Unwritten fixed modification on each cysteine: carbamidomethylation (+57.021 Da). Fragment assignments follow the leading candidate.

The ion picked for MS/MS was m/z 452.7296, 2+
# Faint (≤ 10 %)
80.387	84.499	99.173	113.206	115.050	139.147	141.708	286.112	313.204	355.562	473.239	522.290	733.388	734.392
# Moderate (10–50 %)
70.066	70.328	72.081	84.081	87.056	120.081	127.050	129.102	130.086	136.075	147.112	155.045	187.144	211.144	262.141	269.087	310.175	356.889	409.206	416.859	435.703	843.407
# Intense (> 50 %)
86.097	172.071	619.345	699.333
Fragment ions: y1 +K 147.112, y2 +D 262.141, y3 +F 409.206, y4 +L 522.290, y5 +P 619.345, y5²⁺ 310.175, y6 +N 733.388, b2 +GN 172.071, b3 +N 286.112, y1-H2O 129.102, y1-NH3 130.086, b2-NH3 155.045, b3-NH3 269.087, internal PL 211.144, internal PLFD 473.239, imm. P 70.066, imm. K-NH3 84.081, imm. L/I 86.097, imm. N 87.056, imm. F 120.081
Ranking:
1. GNNPLFDK (confidence 99%)
PTMs: none
Chemical formula: C40H61N11O13
Theoretical neutral mass: 903.4450 Da
Error: -0.4 ppm
Explained intensity: 62%
Backbone bonds with an ion: 6 of 7
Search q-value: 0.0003
Residues the ladder does not order: G1-N2

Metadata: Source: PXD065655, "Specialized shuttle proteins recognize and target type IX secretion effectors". Sampled organism(s): Flavobacterium johnsoniae. Conditions of this sample: strain: CJ1827 (streptomycin-resistant derivative of ATCC 17061); material: cell lysate; medium: Casitone Yeast Extract (CYE); extract: anti-GFP co-immunoprecipitation after DSSO cross-linking. Proteins were proteolysed with trypsin. The instrument in this experiment was Q Exactive Plus. Where isotope peaks gave a fragment's charge, it was converted to its singly charged m/z.